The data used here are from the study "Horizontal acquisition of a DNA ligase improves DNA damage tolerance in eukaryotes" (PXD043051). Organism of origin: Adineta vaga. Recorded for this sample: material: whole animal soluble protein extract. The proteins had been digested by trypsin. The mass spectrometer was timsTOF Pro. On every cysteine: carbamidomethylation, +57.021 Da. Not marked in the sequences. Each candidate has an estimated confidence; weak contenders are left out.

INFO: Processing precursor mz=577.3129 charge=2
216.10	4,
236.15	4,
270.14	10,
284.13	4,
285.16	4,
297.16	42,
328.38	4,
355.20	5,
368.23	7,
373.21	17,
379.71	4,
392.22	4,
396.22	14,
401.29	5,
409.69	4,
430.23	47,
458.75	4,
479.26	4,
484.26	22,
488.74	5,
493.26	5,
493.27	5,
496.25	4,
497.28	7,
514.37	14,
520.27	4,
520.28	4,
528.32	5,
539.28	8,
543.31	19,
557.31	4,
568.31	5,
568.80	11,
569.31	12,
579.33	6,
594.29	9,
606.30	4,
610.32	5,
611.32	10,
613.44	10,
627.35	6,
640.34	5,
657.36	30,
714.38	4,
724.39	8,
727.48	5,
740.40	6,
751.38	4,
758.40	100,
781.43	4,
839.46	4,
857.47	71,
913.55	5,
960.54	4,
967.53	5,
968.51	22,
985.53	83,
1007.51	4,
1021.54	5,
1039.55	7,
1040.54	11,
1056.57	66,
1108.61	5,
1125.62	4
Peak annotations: [(373.21, "y3"), (430.23, "y4"), (543.31, "y5"), (657.36, "y6"), (758.40, "y7"), (379.71, "y7²⁺"), (857.47, "y8"), (985.53, "y9"), (493.26, "y9²⁺"), (1056.57, "y10"), (297.16, "b3"), (396.22, "b4"), (497.28, "b5"), (611.32, "b6"), (724.39, "b7"), (781.43, "b8"), (1007.51, "b10"), (355.20, "y3-H2O"), (640.34, "y6-NH3"), (740.40, "y7-H2O"), (839.46, "y8-H2O"), (967.53, "y9-H2O"), (968.51, "y9-NH3"), (484.26, "y9-H2O²⁺"), (1039.55, "y10-NH3"), (520.27, "y10-NH3²⁺"), (479.26, "b5-H2O"), (594.29, "b6-NH3"), (368.23, "a4"), (568.31, "precursor-H2O²⁺"), (568.80, "precursor-NH3²⁺"), (284.13, "internal GPE"), (285.16, "internal NLG"), (569.31, "precursor-NH3²⁺ iso1")]
Call: PAQVTNLGPEK
Conf.: almost certain, 99%
Modified residues: none | Elemental formula: C50H84N14O17 | Precursor mass error: -2.3 ppm | Bonds covered: 9 of 10 | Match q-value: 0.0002 | Termini: one end was not made by the enzyme | Order not fixed by the main ion series: P9-E10